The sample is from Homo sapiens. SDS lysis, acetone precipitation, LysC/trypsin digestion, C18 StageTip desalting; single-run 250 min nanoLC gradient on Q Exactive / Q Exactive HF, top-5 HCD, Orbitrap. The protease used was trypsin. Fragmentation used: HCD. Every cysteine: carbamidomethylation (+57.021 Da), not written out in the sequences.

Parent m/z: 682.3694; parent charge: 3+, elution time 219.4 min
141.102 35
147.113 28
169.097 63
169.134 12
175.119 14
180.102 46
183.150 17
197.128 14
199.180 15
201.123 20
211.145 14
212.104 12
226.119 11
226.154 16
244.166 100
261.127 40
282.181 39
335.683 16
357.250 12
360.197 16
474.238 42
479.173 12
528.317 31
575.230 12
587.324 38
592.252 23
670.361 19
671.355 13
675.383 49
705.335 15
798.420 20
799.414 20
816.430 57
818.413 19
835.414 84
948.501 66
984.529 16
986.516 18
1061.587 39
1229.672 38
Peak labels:
- internal PA-28, 141.102
- y1, 147.113
- internal PA, 169.097
- internal LP-28, 183.150
- b2-64, 197.128
- internal LP, 211.145
- internal QP, 226.119
- y2-18, 226.154
- y2, 244.166
- b2, 261.127
- internal PAL, 282.181
- y3, 357.250
- b3, 360.197
- b4, 474.238
- internal CFGN, 479.173
- y5, 528.317
- b5, 587.324
- b6-18, 670.361
- y6, 675.383
- b7-18, 798.420
- b7, 816.430
- y7, 835.414
- y8, 948.501
- y9, 1061.587
- y11, 1229.672
Rank 1: LM[+15.9949]VNLTQPALLCFGNLPK
Assignment confidence: secure
PTMs: oxidation on M2; Calculated mass: 2044.0849 Da; Precursor error: +0.7 ppm; Share of listed intensity explained: 77%; Source protein: Protein timeless homolog (TIMELESS, Q9UNS1); Residues: 85-102; Neutral mass: 2044.086 Da